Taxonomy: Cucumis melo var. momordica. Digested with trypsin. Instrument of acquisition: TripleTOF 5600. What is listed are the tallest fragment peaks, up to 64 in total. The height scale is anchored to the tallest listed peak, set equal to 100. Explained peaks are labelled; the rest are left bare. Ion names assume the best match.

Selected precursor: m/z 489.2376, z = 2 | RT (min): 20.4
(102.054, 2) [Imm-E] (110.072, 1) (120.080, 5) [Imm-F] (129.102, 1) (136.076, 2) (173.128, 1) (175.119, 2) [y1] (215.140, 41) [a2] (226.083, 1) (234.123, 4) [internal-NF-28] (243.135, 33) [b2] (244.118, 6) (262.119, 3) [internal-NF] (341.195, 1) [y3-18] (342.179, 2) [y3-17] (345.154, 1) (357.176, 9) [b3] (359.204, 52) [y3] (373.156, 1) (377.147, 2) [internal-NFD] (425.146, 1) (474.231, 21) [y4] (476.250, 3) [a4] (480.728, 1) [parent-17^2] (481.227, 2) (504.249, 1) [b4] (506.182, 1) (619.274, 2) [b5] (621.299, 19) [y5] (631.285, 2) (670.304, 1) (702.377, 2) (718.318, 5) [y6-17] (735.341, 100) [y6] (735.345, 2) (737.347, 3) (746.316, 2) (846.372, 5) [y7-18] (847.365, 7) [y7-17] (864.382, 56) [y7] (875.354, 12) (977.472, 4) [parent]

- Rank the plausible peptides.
  IENFDPSR
Certainty: 0.99
Close rivals: none close